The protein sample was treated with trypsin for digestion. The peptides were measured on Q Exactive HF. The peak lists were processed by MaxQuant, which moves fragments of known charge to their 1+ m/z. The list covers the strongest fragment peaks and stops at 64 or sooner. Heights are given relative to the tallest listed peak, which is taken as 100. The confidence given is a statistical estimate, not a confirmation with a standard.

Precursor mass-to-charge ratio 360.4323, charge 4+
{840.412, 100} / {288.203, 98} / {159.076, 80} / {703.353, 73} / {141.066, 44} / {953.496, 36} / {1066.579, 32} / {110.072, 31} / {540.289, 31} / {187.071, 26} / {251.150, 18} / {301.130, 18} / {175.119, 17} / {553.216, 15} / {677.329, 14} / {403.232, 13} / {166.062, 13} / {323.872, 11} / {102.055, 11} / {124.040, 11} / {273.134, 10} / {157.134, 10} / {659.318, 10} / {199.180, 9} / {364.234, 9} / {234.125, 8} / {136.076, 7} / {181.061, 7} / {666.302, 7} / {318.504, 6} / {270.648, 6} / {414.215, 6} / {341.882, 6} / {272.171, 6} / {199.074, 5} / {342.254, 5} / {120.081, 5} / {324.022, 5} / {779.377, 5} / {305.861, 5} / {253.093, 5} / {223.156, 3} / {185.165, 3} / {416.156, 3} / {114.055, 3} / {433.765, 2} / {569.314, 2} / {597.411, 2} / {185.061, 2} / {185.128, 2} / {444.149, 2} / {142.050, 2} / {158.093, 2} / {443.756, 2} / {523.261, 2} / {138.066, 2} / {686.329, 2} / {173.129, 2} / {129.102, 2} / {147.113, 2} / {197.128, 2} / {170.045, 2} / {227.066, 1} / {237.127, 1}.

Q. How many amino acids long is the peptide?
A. It has 12 residues.

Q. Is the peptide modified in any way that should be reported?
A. Nope.

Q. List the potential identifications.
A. GEDALIHYHDLR
Confidence: 0.99

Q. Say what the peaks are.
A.
102.055	immonium E
110.072	immonium H
136.076	immonium Y
157.134	int. AL-CO
158.093	y1-NH3
159.076	a2
175.119	y1
185.128	int. AL
187.071	b2
223.156	int. IH-CO
251.150	int. IH
253.093	int. HD
270.648	y4²⁺
273.134	int. HY-CO
288.203	y2
301.130	int. HY
318.504	y7³⁺
364.234	int. LIH
403.232	y3
414.215	int. IHY
416.156	int. YHD
523.261	y4-NH3
540.289	y4
553.216	int. HYHD
569.314	y9²⁺
686.329	y5-NH3
703.353	y5
840.412	y6
953.496	y7
1066.579	y8